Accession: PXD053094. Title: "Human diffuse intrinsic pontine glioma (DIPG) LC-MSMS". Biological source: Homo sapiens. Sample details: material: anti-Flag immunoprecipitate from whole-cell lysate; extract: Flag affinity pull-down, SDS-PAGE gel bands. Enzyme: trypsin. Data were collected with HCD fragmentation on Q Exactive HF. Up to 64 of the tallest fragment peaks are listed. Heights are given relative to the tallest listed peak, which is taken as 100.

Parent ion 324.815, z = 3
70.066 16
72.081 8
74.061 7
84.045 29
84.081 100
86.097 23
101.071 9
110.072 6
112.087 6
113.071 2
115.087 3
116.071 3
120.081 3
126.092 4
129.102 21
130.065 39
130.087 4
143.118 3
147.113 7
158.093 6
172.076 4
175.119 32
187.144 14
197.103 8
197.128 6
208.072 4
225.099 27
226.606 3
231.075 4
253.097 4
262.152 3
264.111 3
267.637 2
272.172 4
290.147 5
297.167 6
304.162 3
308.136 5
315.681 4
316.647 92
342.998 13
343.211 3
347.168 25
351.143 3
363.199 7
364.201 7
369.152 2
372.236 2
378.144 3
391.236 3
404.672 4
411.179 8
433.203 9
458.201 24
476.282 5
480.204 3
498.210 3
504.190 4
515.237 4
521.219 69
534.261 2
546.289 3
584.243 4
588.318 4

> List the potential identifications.
* SHWSQGDR, 99%

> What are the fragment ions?
* 84.045 = Q-NH3 immonium
* 101.071 = Q immonium
* 110.072 = H immonium
* 112.087 = R-NH3 immonium
* 158.093 = y1-NH3
* 175.119 = y1
* 197.103 = a2
* 225.099 = b2
* 290.147 = y2
* 347.168 = y3
* 411.179 = b3
* 458.201 = y4-NH3
* 480.204 = b4-H2O
* 498.210 = b4

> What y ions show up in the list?
y1, y2 and y3.